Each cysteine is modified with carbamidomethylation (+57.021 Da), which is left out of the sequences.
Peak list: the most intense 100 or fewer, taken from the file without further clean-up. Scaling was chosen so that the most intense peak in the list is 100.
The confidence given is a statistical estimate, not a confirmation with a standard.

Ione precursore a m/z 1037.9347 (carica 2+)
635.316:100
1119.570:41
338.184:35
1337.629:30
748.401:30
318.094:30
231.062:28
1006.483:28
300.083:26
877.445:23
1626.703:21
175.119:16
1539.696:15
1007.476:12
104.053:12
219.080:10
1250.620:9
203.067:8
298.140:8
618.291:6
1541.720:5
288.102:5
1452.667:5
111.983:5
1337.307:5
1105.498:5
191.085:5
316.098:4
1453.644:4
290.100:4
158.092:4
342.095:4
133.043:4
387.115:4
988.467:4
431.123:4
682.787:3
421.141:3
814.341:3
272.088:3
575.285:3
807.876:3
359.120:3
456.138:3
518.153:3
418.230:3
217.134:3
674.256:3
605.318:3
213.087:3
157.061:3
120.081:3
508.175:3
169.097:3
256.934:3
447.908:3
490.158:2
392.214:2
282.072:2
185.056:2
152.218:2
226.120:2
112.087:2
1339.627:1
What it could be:
1. DDSMSSDSMLEELPAEYR (high, 99%)
Formula: C84H131N21O36S2 | Theoretical neutral mass: 2073.8507 Da | Error: +2.0 ppm | Explained intensity: 77% | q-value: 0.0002 | Neutral mass: 2073.855 Da | Order not fixed by the main ion series: M4-S5, P14-E16
Fragment assignments: 104.053 [immonium M], 112.087 [immonium R-17], 158.092 [y1-17], 169.097 [int(PA)], 175.119 [y1], 191.085 [int(SM-28)], 203.067 [a2], 219.080 [int(SM)], 231.062 [b2], 290.100 [a3], 298.140 [int(PAE)], 300.083 [b3-18], 318.094 [b3], 338.184 [y2], 421.141 [int(DSMS)], 431.123 [b4-18], 518.153 [b5-18], 618.291 [y5-17], 635.316 [y5], 748.401 [y6], 877.445 [y7], 988.467 [y8-18], 1006.483 [y8], 1119.570 [y9], 1250.620 [y10], 1337.629 [y11], 1452.667 [y12], 1539.696 [y13]

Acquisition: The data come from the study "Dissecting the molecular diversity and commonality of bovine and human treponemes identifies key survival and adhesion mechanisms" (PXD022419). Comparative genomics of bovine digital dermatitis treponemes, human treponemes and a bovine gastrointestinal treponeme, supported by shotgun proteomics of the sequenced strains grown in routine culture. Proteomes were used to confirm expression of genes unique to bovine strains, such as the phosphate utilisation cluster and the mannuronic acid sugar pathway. Sample details: organism: Treponema pedis; material: cell pellet. Proteins were digested with trypsin. MS/MS acquired on Q Exactive.